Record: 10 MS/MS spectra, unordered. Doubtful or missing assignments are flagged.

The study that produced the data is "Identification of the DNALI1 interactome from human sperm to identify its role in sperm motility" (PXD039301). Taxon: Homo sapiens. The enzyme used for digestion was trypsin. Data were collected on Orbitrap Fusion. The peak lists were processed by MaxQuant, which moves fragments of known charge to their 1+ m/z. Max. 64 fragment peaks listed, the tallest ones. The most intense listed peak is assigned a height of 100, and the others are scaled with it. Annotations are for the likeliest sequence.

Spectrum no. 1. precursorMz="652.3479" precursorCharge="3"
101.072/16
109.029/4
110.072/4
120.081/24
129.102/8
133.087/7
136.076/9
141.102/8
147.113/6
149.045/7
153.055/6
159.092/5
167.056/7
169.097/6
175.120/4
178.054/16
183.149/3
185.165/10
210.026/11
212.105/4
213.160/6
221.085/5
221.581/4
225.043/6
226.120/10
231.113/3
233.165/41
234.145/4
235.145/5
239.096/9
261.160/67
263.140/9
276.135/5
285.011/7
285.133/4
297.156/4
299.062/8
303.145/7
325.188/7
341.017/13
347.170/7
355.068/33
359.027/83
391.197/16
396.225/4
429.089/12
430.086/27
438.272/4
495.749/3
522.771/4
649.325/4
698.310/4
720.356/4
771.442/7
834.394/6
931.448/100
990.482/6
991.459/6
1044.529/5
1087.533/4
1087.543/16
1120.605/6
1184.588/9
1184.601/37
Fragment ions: Imm-Q at 101.072, y1-H2O at 129.102, Imm-Y at 136.076, a2 at 141.102, y1 at 147.113, b2 at 169.097, b3 at 297.156, b4 at 396.225, y8^2 at 495.749, b7 at 771.442, y9 at 1087.543, y10 at 1184.601
Top candidate: APQVYVLPPPAEEM(cam)TKK (25%); or APQVYVLPPPAEEMTK(cam)K (10%)
The peaks do not settle the modification site.
Observed mass: 1954.022 Da

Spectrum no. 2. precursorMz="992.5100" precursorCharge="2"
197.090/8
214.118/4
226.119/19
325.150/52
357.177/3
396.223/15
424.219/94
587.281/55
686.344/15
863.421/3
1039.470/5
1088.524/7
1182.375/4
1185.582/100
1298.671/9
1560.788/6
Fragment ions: b2 at 197.090, int PQ at 226.119, b3 at 325.150, a4 at 396.223, b4 at 424.219, b5 at 587.281, b6 at 686.344, y9 at 1088.524, y10 at 1185.582, y11 at 1298.671, y13 at 1560.788
Top candidate: (fo)-APQVYVLPPPEEEMTKK (40%)
Observed mass: 1983.005 Da

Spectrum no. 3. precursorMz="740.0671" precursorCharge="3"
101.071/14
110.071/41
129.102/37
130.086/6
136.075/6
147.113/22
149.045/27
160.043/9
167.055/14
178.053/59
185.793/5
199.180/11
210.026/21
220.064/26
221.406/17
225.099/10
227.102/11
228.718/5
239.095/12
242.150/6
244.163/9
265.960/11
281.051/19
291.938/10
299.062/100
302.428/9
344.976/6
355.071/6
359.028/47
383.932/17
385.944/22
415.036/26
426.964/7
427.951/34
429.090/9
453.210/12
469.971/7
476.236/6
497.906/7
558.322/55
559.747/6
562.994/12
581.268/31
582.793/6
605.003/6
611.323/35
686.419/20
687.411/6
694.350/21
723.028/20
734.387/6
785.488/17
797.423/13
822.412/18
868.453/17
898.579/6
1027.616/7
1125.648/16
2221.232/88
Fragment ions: Imm-Q at 101.071, Imm-H at 110.071, y1-H2O at 129.102, y1-NH3 at 130.086, y1 at 147.113, b2 at 225.099, b4 at 453.210, y6 at 558.322, b5 at 581.268, y7 at 686.419, b6 at 694.350, parent-NH3^3 at 734.387, y8 at 785.488, b7 at 822.412, y9 at 898.579, y10 at 1027.616
Top candidate: HSEVQLQQSGPELVKPGASVK (99%)
Formula: C96H160N28O32
Calculated mass: 2217.1753 Da
Mass error: +1.9 ppm
Observed mass: 2217.179 Da
Stretches of unproven order: H1-S2, E3-V4, Q8-P11, P16-V20

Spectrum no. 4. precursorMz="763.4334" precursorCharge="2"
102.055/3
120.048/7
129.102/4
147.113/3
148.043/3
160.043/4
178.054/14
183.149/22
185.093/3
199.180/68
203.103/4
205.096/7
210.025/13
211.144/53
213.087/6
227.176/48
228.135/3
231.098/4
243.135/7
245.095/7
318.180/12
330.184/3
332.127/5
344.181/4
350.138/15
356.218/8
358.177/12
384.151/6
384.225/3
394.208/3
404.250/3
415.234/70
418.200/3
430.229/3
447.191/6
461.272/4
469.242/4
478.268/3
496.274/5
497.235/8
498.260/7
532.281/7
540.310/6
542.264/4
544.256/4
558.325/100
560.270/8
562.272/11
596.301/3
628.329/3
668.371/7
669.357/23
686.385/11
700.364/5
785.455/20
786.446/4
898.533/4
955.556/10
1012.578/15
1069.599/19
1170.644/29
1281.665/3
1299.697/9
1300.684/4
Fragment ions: nothing assigned
Top candidate: no confident match
Observed mass: 1524.852 Da

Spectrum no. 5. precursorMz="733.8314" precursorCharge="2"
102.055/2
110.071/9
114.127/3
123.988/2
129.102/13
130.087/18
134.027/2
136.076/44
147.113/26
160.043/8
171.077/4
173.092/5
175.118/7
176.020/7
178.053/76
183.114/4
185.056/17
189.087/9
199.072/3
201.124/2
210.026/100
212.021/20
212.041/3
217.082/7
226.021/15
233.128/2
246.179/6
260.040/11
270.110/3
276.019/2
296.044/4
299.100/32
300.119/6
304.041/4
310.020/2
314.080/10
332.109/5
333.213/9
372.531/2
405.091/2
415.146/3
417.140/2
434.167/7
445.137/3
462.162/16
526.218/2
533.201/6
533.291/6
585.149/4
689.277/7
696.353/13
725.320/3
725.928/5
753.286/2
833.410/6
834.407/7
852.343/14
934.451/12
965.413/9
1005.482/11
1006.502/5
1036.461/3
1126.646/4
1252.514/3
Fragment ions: Imm-E at 102.055, Imm-H at 110.071, y1-H2O at 129.102, y1-NH3 at 130.087, Imm-Y at 136.076, y1 at 147.113, b2 at 185.056, y2 at 246.179, b3 at 299.100, y3 at 333.213, a4 at 434.167, b4-NH3 at 445.137, b4 at 462.162, b5 at 533.201, y5 at 533.291, y6 at 696.353, parent-NH3^2 at 725.320, b7-H2O at 753.286, y7 at 833.410, y7+i at 834.407, y8 at 934.451, y9 at 1005.482
Top candidate: SN(-nh3)NYATHYAESVK (65%); or SNN(-nh3)YATHYAESVK (10%)
The peaks do not settle the modification site.
Observed mass: 1465.648 Da

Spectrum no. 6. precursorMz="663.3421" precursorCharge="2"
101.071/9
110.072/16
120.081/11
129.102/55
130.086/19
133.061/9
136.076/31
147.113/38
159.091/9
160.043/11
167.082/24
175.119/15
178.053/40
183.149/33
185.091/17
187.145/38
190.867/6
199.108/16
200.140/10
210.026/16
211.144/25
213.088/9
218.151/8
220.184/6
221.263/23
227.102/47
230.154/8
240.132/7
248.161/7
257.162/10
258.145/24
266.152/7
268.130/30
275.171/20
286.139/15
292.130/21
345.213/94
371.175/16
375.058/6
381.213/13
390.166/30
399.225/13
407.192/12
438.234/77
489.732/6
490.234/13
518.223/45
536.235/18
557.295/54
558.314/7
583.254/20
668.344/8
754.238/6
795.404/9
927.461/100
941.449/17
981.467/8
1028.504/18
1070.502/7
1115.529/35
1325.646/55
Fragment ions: y1-H2O at 129.102, y1-NH3 at 130.086, y1 at 147.113, a2 at 183.149, b2 at 211.144, y2 at 248.161, int PST-H2O at 268.130, int PST at 286.139, y3 at 345.213, int PC(pam)V at 371.175, b4-H2O at 381.213, b4 at 399.225, y7-NH3^2 at 407.192, y5 at 557.295, int PC(pam)VPD at 583.254, y8 at 927.461, b9 at 981.467, y9 at 1028.504
Top candidate: LPSTPC(pam)VPDPTK (70%)
Observed mass: 1324.670 Da

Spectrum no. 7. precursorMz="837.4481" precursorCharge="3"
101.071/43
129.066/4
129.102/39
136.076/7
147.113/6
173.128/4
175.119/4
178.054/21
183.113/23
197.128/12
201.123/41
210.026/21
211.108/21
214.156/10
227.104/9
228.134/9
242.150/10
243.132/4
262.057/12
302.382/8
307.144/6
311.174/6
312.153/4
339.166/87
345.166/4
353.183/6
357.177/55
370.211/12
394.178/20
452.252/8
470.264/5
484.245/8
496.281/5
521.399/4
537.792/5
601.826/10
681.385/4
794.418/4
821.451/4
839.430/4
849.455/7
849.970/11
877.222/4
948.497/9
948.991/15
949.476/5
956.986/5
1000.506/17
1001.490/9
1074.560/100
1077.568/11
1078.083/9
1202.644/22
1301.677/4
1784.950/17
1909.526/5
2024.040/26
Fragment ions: Imm-Q at 101.071, int GA at 129.066, y1-H2O at 129.102, y1 at 147.113, a2 at 201.123, b2-H2O at 211.108, int QL-CO at 214.156, int PE at 227.104, int VQ at 228.134, int QL at 242.150, int EL at 243.132, y2 at 307.144, b3-H2O at 339.166, b3 at 357.177, int QLQ at 370.211, y3 at 394.178, b4-H2O at 452.252, b4 at 470.264, y10^2 at 537.792, y11^2 at 601.826, y7 at 849.455, y18-NH3^2 at 948.497, y18-NH3^2+i at 948.991, b9-H2O at 949.476, y10 at 1074.560, y20^2 at 1077.568, y11 at 1202.644, y17 at 1784.950, y19-NH3 at 2024.040
Top candidate: EVQLQQSGPELVKPGASVK(fo)ISC(cam)K (20%); or EVQLQQSGPELVKPGAS(fo)VKISC(cam)K (15%)
The peaks do not settle the modification site.
Observed mass: 2509.322 Da

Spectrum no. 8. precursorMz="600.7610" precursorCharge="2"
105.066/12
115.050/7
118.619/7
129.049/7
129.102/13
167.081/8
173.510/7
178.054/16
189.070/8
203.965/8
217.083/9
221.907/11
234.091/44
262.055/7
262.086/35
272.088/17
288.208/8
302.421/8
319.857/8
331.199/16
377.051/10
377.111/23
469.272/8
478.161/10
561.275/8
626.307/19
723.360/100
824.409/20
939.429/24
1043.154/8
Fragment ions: int DT at 217.083, a2 at 234.091, b2 at 262.086, b3 at 377.111, b4 at 478.161, y5 at 626.307, y6 at 723.360, y7 at 824.409, y8 at 939.429
Top candidate: SC(pam)DTPPPC(cam)PR (40%)
Observed mass: 1199.507 Da

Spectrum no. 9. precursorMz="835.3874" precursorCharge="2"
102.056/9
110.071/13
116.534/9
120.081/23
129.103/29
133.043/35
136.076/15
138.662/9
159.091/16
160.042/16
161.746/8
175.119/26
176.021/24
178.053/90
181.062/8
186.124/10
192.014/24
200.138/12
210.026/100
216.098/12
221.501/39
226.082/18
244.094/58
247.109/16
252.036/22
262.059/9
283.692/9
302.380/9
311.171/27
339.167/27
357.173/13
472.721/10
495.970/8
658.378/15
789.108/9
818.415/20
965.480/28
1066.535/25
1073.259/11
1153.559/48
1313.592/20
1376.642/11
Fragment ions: a1 at 102.056, Imm-F at 120.081, Imm-C(cam) at 133.043, y1 at 175.119, a2 at 216.098, b2-H2O at 226.082, b2 at 244.094, b3-H2O at 339.167, b3 at 357.173, y5 at 658.378, y6 at 818.415, y7 at 965.480, y8 at 1066.535, y9 at 1153.559, y10 at 1313.592
Top candidate: ENLC(cam)STFC(cam)K(fo)EVVR (90%)
Formula: C69H112N20O24S2
Calculated mass: 1668.7600 Da
Mass error: +0.2 ppm
Organism: Bos taurus
Observed mass: 1668.760 Da
Stretches of unproven order: E1-N2, K9-V12

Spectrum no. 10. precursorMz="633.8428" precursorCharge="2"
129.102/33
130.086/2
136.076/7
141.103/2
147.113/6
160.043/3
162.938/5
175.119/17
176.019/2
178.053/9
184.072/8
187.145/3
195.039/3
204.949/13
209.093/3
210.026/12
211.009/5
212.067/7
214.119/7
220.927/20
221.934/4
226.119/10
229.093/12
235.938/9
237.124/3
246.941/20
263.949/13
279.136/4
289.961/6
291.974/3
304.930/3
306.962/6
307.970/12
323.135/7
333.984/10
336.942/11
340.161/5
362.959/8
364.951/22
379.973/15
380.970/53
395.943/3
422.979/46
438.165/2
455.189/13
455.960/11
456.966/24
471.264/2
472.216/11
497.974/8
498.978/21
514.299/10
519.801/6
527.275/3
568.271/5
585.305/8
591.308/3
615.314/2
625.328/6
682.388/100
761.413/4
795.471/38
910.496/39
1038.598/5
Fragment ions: y1 at 175.119, b2-NH3 at 212.067, b2 at 229.093, b3-NH3 at 340.161, b4-NH3 at 455.189, b4 at 472.216, y4 at 514.299, y9^2 at 519.801, b5-NH3 at 568.271, b5 at 585.305, parent-NH3^2 at 625.328, y6 at 682.388, y7 at 795.471, y8 at 910.496, y9 at 1038.598
Top candidate: NNKDLPAPIER (99%)
Formula: C54H91N17O18
Calculated mass: 1265.6728 Da
Mass error: -1.4 ppm
Observed mass: 1265.671 Da
Stretches of unproven order: P6-A7, P8-E10